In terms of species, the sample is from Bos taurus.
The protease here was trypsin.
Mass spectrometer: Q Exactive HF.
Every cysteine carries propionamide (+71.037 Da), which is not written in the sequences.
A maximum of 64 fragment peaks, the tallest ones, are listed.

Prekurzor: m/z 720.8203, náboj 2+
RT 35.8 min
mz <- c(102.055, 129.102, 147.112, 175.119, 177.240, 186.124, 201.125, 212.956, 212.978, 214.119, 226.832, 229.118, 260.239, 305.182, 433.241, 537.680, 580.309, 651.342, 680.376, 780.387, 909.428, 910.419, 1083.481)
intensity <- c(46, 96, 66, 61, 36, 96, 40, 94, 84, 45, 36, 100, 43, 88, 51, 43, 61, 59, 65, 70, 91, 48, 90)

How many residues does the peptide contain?
12 residues long.

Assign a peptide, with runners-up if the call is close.
  LDECEEAFQGTK (0.99)

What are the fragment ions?
- imm. E, 102.055
- y1-H2O, 129.102
- y1, 147.112
- a2, 201.125
- b2, 229.118
- y3, 305.182
- y4, 433.241
- y5, 580.309
- y6, 651.342
- y7, 780.387
- y8, 909.428
- y9, 1083.481

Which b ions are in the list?
b2.